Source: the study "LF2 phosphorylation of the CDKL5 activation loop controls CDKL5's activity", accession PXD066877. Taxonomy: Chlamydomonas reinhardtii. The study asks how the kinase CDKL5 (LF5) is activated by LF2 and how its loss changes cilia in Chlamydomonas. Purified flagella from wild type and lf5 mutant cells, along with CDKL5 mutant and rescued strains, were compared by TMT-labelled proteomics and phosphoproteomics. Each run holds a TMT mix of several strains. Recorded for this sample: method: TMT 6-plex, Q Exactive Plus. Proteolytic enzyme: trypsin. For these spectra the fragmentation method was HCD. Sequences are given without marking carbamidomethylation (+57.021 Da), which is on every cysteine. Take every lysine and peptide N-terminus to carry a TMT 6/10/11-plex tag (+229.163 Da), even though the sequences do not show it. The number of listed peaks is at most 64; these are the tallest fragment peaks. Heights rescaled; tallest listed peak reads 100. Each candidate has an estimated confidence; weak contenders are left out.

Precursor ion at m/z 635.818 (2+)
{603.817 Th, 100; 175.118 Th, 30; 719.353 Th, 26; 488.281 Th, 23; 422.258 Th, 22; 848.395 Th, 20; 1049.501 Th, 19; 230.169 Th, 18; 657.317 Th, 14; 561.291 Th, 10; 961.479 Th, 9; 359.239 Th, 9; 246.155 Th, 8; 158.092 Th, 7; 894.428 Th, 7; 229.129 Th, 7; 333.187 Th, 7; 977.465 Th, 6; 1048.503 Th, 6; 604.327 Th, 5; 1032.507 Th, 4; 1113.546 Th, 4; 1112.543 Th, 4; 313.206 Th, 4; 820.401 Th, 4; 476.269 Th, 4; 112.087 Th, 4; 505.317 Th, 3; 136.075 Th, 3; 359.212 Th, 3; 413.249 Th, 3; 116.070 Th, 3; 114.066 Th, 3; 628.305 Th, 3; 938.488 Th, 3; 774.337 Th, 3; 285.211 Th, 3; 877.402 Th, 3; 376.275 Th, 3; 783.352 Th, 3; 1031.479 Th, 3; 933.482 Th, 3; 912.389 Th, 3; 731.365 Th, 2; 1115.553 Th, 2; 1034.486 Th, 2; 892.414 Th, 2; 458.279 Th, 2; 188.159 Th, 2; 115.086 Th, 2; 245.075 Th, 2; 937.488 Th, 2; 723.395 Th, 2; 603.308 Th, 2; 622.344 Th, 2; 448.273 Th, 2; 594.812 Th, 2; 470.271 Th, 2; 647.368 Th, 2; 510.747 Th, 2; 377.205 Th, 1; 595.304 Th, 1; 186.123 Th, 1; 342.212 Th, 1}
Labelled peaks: 175.118 -> y1, 246.155 -> y2, 359.239 -> y3, 488.281 -> y4, 603.308 -> y5, 731.365 -> y6, 894.428 -> y7, 377.205 -> b1, 783.352 -> b4, 912.389 -> b5, 158.092 -> y1-NH3, 229.129 -> y2-NH3, 342.212 -> y3-NH3, 470.271 -> y4-H2O, 877.402 -> y7-NH3, 476.269 -> b2-CH4SO, 604.327 -> b3-CH4SO, 719.353 -> b4-CH4SO, 848.395 -> b5-CH4SO, 961.479 -> b6-CH4SO, 603.817 -> p-CH4SO(2+), 112.087 -> imm(R-NH3), 136.075 -> imm(Y), 230.169 -> intact tag
Ranked matches:
  M(ox)YQDELAR	very high
Mods: oxidation on M1
Matched intensity: 64%
Cleavages seen: 7 of 7
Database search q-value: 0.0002
Protein: TRAF3-interacting protein 1 (CHLRE_11g467739v5, A8JBY2)
Residues: 449-456
Organism: Chlamydomonas reinhardtii
Residues the ladder does not order: none